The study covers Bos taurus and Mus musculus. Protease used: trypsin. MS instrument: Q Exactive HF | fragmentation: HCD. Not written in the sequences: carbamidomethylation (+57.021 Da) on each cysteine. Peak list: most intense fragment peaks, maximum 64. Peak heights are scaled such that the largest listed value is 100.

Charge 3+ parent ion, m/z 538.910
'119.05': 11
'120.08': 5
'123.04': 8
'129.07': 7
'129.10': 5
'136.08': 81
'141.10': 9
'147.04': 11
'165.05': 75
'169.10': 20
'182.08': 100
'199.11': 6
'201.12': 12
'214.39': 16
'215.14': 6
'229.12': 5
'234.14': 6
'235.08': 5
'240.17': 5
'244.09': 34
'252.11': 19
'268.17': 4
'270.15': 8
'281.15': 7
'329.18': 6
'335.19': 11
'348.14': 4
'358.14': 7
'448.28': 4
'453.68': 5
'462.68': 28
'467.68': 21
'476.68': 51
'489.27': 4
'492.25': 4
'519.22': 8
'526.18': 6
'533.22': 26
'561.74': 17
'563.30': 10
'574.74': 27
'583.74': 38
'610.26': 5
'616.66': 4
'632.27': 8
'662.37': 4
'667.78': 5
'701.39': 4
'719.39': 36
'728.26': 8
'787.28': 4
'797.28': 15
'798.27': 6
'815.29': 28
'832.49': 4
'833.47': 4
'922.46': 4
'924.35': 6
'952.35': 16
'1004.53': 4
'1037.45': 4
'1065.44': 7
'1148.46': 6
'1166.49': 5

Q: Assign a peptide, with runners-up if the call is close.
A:
1. HNNCMASHLTPAVY	firm, 99%

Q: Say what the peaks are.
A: 136.08 = immonium Y; 141.10 = int. PA-28; 169.10 = int. PA; 182.08 = y1; 199.11 = int. TP; 215.14 = int. LT; 235.08 = b2-17; 252.11 = b2; 268.17 = int. PAV; 270.15 = int. TPA; 281.15 = y2; 348.14 = b3-18; 467.68 = b8-18^2; 476.68 = b8^2; 526.18 = b4; 533.22 = b9^2; 574.74 = b10-18^2; 583.74 = b10^2; 632.27 = b11^2; 667.78 = b12^2; 728.26 = b6; 797.28 = b7-18; 798.27 = b7-17; 815.29 = b7; 924.35 = a8; 952.35 = b8; 1065.44 = b9; 1148.46 = b10-18; 1166.49 = b10

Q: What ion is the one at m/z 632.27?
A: You are looking at b11^2 at m/z 632.27, which corresponds to the first 11 residues (HNNCMASHLTP), charge 2+.

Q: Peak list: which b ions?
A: b2, b4, b6, b7, b8, b9, b10, b11 and b12.